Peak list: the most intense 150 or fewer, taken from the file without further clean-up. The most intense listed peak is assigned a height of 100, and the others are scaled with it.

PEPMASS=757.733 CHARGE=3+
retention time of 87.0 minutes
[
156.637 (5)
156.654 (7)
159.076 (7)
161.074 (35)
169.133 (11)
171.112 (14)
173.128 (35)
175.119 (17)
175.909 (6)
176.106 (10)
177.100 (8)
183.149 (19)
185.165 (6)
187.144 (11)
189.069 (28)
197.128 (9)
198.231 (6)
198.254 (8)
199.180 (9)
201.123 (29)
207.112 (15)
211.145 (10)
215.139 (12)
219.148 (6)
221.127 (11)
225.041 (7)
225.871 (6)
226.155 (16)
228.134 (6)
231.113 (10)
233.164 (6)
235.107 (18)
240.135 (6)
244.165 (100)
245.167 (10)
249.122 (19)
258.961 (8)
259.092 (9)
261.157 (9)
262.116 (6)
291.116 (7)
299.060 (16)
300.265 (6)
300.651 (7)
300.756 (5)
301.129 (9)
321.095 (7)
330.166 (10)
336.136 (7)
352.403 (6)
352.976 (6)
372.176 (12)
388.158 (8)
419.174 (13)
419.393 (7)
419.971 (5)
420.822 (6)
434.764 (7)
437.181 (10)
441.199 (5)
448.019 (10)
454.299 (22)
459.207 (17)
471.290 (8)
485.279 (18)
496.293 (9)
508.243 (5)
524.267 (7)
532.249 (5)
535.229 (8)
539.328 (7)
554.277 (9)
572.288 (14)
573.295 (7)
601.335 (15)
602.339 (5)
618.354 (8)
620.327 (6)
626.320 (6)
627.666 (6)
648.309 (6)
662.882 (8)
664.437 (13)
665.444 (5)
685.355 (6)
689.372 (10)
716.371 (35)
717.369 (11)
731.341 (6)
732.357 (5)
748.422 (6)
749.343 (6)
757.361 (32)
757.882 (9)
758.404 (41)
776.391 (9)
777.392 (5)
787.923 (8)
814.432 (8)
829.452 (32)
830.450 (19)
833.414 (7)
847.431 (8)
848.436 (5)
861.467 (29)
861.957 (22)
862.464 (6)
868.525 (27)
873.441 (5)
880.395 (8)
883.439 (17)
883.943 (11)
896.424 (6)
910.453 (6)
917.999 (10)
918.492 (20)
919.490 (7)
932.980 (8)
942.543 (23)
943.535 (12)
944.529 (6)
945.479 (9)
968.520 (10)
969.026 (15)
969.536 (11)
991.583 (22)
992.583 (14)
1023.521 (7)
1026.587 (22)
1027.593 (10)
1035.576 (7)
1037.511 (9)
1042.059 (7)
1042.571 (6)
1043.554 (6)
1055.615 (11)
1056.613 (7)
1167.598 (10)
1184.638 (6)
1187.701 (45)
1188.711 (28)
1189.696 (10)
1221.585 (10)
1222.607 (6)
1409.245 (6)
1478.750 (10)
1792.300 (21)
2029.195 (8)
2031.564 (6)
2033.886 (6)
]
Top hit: GMFTLFSYHPVPTEPLPIPK (99%)
Mods: none | Formula: C110H163N23O27S | Theoretical neutral mass: 2270.1809 Da | Share of listed intensity explained: 28% | Cleavages seen: 11 of 19 | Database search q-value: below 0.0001 | Organism: Homo sapiens | Measured neutral mass: 2270.177 Da | Order not fixed by the main ion series: G1-M2, S7-Y8, P10-V11, P12-E14, P15-L16, P17-I18, P19-K20
Peak identities:
a2: 161.074
b2: 189.069
y2-H2O: 226.155
y2: 244.165
y2 iso1: 245.167
b3: 336.136
int. SYH: 388.158
b4-H2O: 419.174
b4: 437.181
y4: 454.299
y9++: 496.293
int. PVPTE: 524.267
b5-H2O: 532.249
int. FSYH: 535.229
y12++: 662.882
y6: 664.437
y6 iso1: 665.444
y14++: 787.923
y15++: 861.467
y16++: 917.999
y17++: 968.520
y17++ iso1: 969.026
y17++ iso2: 969.536
y9: 991.583
y9 iso1: 992.583
y18++: 1042.059
y11: 1187.701
y11 iso1: 1188.711
Probable co-eluting peptide: SLEELLLDANQLR, 2+, precursor 757.41. Ions: y1 175.119, b2 201.123, b3 330.166, b4 459.207, b5 572.288, y5 601.335, y6 716.371, y7 829.452, y9 1055.615

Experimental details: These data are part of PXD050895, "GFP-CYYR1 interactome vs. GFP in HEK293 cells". The analysed material came from Homo sapiens. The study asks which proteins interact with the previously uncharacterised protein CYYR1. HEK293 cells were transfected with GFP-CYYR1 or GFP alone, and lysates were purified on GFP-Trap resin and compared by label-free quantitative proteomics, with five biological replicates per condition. Sample details: strain: HEK293; material: cell lysate; extract: GFP-Trap affinity pull-down. Peptides were produced with trypsin as the protease. Peptides were fragmented with HCD and the spectra were recorded on Q Exactive HF-X.